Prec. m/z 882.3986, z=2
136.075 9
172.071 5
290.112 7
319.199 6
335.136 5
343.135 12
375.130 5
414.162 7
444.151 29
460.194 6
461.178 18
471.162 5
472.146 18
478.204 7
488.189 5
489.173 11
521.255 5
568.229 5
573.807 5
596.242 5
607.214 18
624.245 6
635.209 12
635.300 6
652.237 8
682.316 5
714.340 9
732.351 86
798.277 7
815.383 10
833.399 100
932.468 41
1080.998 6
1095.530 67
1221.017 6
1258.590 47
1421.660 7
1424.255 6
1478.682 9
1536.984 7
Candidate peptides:
1. NGNGYYYVTPNSDTAK (confidence 0.99)
Modifications: none
Elemental formula: C77H110N20O28
Monoisotopic mass: 1762.7798 Da
Precursor mass error: +1.6 ppm
Bond coverage: 11 of 15
Order taken from the database: N1-G2, S12-D13, T14-K16
What each peak is: 136.08 imm Y, 172.07 b2, 319.20 y3, 335.14 internal NGY, 343.14 b4, 414.16 internal PNSD, 488.19 b5-H2O, 489.17 b5-NH3, 521.26 y5, 635.30 y6, 652.24 b6-NH3, 714.34 y7-H2O, 732.35 y7, 815.38 y8-H2O, 833.40 y8, 932.47 y9, 1095.53 y10, 1258.59 y11, 1421.66 y12, 1478.68 y13

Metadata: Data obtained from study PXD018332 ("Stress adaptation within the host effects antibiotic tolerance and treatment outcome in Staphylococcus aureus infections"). organism=Staphylococcus aureus. Recorded for this sample: extract: insoluble protein fraction, trypsin digest. Peptides were generated by digestion with trypsin. Instrument used: Q Exactive.